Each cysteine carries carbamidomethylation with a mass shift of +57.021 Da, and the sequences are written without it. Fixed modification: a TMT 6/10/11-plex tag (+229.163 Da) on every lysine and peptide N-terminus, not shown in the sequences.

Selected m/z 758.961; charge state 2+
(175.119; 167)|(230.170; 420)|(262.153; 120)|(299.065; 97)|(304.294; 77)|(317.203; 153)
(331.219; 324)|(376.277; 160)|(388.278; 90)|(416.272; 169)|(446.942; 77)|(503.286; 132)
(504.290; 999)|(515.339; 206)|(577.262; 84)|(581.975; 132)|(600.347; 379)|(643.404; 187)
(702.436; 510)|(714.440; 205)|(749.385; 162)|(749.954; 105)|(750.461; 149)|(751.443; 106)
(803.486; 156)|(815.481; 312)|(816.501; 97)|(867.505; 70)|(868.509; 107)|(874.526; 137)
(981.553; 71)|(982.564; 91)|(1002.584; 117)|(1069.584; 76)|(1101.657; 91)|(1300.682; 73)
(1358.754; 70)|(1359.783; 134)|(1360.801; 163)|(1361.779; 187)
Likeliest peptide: SVVQATPQTK
Conf.: almost certain, 99%
Lower-ranked matches: none in contention
PTMs: only the fixed ones
Intensity explained: 44%
Bond coverage: 7 of 9
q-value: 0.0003
Protein's organism: Rattus norvegicus
Interpreted peaks: 702.436: y4; 230.170: whole tag; 815.481: b6; 515.339: b3; 714.440: b5; 643.404: b4; 416.272: b2; 376.277: y1; 803.486: y5; 317.203: b1; 750.461: prec-H2O(2+) isotope; 874.526: y6; 1002.584: y7; 749.954: prec-H2O(2+); 1101.657: y8; 388.278: a2

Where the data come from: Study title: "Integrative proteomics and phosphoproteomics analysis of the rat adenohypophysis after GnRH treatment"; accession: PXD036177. This one is from Rattus norvegicus. The sample: material: adenohypophysis; multiplexed conditions: negative control and GnRH (gonadorelin) treated. Cleavage enzyme: trypsin. For these measurements the instrument was Q Exactive HF and fragmentation was done by HCD.